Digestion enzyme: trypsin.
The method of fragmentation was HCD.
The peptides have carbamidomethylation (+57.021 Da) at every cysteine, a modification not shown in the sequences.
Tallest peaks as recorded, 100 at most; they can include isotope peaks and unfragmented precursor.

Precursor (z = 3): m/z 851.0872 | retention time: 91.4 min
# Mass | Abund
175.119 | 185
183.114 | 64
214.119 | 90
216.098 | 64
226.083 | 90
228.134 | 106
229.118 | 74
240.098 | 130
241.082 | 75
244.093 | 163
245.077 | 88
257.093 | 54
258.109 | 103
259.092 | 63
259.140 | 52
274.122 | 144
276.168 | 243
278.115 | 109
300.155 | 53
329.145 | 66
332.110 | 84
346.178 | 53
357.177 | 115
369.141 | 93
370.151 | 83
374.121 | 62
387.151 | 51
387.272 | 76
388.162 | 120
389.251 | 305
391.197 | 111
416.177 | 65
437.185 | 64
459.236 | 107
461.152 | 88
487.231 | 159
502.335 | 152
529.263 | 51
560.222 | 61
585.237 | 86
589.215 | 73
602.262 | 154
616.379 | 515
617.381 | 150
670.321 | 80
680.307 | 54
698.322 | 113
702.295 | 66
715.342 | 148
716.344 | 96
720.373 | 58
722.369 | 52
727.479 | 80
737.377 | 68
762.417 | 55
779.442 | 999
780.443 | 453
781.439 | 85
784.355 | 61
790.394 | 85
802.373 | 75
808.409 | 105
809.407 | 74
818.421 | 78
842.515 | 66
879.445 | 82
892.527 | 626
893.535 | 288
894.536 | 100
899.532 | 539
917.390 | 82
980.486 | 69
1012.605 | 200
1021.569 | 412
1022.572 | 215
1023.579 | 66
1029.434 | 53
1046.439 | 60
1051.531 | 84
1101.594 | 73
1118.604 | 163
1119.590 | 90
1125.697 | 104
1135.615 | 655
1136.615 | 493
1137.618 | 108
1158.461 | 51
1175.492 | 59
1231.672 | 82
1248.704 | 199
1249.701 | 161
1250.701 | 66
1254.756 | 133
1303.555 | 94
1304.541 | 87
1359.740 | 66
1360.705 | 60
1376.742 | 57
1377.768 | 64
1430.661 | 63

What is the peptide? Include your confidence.
WSNVDLSDEEQLNELYNLLTR
Confidence in the match: 99%

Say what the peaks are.
175.12 [y_1], 214.12 [int(NV)], 216.10 [int(NE-CO)], 226.08 [int(NE-H2O)], 228.13 [int(LN)], 229.12 [int(DL)], 240.10 [int(EQ-H2O)], 241.08 [int(EE-H2O)], 244.09 [int(NE)], 245.08 [int(DE)], 258.11 [int(EQ)], 259.09 [int(EE)], 259.14 [y_2-NH3], 274.12 [b_2], 276.17 [y_2], 278.12 [int(YN)], 329.15 [int(NVD)], 332.11 [int(SDE)], 357.18 [int(LNE)], 369.14 [int(EEQ-H2O)], 370.15 [b_3-H2O], 374.12 [int(DEE)], 387.15 [int(EEQ)], 388.16 [b_3], 389.25 [y_3], 391.20 [int(LYN)], 416.18 [int(SNVD)], 459.24 [a_4], 461.15 [int(SDEE)], 487.23 [b_4], 502.34 [y_4], 585.24 [b_5-NH3], 602.26 [b_5], 616.38 [y_5], 617.38 [y_5 iso1], 698.32 [b_6-NH3], 715.34 [b_6], 716.34 [b_6 iso1], 762.42 [y_6-NH3], 779.44 [y_6], 780.44 [y_6 iso1], 784.36 [b_7-H2O], 802.37 [b_7], 892.53 [y_7], 893.54 [y_7 iso1], 894.54 [y_7 iso2], 917.39 [b_8], 1021.57 [y_8], 1022.57 [y_8 iso1], 1023.58 [y_8 iso2], 1046.44 [b_9], 1135.62 [y_9], 1136.62 [y_9 iso1], 1137.62 [y_9 iso2], 1158.46 [b_10-NH3], 1175.49 [b_10], 1231.67 [y_10-NH3], 1248.70 [y_10], 1249.70 [y_10 iso1], 1250.70 [y_10 iso2], 1303.56 [b_11], 1359.74 [y_11-NH3], 1376.74 [y_11]

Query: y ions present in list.
y1, y2, y3, y4, y5, y6, y7, y8, y9, y10 and y11.